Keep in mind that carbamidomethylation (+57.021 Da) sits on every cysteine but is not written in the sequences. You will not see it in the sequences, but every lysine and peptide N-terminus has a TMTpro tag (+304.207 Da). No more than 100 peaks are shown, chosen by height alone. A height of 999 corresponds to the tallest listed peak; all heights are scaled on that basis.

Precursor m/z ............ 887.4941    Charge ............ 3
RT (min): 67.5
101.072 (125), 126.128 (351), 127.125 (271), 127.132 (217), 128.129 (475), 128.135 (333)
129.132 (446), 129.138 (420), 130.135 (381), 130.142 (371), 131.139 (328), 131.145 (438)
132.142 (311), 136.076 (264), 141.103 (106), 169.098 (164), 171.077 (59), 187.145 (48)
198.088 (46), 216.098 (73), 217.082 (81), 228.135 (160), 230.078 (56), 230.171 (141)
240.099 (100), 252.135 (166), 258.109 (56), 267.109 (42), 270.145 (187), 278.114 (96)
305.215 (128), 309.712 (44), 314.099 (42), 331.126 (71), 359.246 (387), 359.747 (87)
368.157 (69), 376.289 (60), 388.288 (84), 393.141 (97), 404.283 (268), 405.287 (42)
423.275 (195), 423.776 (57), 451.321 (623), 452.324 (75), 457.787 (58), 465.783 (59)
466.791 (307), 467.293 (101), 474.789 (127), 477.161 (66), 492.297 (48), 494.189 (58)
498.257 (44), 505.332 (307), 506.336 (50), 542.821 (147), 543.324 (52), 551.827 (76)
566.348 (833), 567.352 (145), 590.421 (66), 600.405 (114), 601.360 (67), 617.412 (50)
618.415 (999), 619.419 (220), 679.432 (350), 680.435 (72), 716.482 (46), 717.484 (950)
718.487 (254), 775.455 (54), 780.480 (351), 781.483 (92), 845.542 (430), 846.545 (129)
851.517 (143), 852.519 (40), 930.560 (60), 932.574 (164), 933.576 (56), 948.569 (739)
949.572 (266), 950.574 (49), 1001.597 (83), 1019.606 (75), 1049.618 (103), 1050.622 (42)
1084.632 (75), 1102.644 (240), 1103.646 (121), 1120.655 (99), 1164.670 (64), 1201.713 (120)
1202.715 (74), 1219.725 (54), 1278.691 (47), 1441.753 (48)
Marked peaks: y1 = 451.321 | y2 = 566.348 | y3 = 679.432 | y4 = 780.480 | y5 = 851.517 | y6 = 948.569 | y6^2 = 474.789 | y7 = 1049.618 | y9 = 1278.691 | y10 = 1441.753 | b1 = 404.283 | b2 = 505.332 | b3 = 618.415 | b4 = 717.484 | b5 = 845.542 | b6 = 932.574 | b7 = 1019.606 | b8 = 1120.655 | b9 = 1219.725 | y6-H2O = 930.560 | y6-H2O^2 = 465.783 | b3-H2O = 600.405 | b7-H2O = 1001.597 | b8-H2O = 1102.644 | b9-H2O = 1201.713 | a1 = 376.289 | a3 = 590.421 | int PA-CO = 141.103 | int PA = 169.098 | int QS-H2O = 198.088 | int QS = 216.098 | int DT = 217.082 | int VQ = 228.135 | int ND = 230.078 | int TPA-H2O = 252.135 | int TPA = 270.145 | int YN = 278.114 | int NDT = 331.126 | int YND = 393.141 | int YNDT = 494.189 | int PATID = 498.257 | Imm-Q = 101.072 | Imm-Y = 136.076 | tag ion = 305.215 | reporter = 126.128 | reporter = 127.125 | reporter = 127.132 | reporter = 128.129 | reporter = 128.135 | reporter = 129.132 | reporter = 129.138 | reporter = 130.135 | reporter = 130.142 | reporter = 131.139 | reporter = 131.145 | reporter = 132.142 | b1+i = 405.287 | y1+i = 452.324 | b2+i = 506.336 | y2+i = 567.352 | b3+i = 619.419 | y3+i = 680.435 | b4+i = 718.487 | y4+i = 781.483 | b5+i = 846.545 | y5+i = 852.519 | b6+i = 933.576 | y6+i = 949.572 | y6+2i = 950.574 | y7+i = 1050.622 | b8-H2O+i = 1103.646 | b9-H2O+i = 1202.715
Hits:
- VTIVQSSTVYNDTPATIDK	leaning, 65%
- VTIVQSSTVYNDTPATLDK	doubtful, 35%
These differ only by I and L, which have the same mass.

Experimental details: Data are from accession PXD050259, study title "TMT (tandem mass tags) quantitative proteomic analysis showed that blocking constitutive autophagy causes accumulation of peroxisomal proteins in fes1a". Species: Arabidopsis thaliana. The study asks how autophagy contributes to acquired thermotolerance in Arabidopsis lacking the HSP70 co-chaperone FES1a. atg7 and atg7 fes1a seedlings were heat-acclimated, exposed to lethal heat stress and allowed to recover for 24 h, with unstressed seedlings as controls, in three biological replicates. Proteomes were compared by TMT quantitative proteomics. Experimental condition: material: seedlings; medium: MS solid medium. The enzyme used for digestion was trypsin. Spectra were acquired by HCD fragmentation; the instrument was Q Exactive HF.